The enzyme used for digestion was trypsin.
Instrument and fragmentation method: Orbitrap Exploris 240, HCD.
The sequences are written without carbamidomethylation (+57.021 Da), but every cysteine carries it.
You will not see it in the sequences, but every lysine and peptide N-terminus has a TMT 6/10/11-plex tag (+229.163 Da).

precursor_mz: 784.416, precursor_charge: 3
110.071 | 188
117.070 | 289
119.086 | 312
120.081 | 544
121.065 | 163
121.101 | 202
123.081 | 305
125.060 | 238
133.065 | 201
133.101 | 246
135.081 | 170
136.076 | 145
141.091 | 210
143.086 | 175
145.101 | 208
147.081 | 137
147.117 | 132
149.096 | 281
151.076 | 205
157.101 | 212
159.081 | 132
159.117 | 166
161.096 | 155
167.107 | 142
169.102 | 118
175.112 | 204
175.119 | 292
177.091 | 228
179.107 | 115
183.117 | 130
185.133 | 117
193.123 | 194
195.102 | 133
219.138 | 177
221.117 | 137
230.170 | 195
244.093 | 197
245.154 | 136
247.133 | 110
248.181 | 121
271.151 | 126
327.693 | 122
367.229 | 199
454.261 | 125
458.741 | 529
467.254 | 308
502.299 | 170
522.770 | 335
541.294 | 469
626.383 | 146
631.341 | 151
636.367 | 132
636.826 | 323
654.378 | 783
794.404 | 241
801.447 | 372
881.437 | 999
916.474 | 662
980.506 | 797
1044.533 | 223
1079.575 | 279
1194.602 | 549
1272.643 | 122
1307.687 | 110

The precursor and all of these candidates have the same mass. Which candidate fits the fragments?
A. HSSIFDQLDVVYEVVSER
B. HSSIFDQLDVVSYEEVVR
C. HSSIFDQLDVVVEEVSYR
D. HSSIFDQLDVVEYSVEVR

Candidate B. The number of matched b and y ions is 19 for A, 22 for B, 19 for C and 20 for D.

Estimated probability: 99%
Fragment matches: y1 175.12, y4 502.30, y5 631.34, y6 794.40, y7 881.44, y8 980.51, y9 1079.58, y10 1194.60, y11 1307.69, b1 367.23, b2 454.26, b3 541.29, b3 2+ 271.15, b4 654.38, b4 2+ 327.69, b5 801.45, b6 916.47, b6 2+ 458.74, b7 1044.53, b7 2+ 522.77, b9 1272.64, b9 2+ 636.83, b4-H2O 636.37, a4 626.38, int DQ 244.09, imm. H 110.07, imm. F 120.08, imm. Y 136.08, cleaved tag 230.17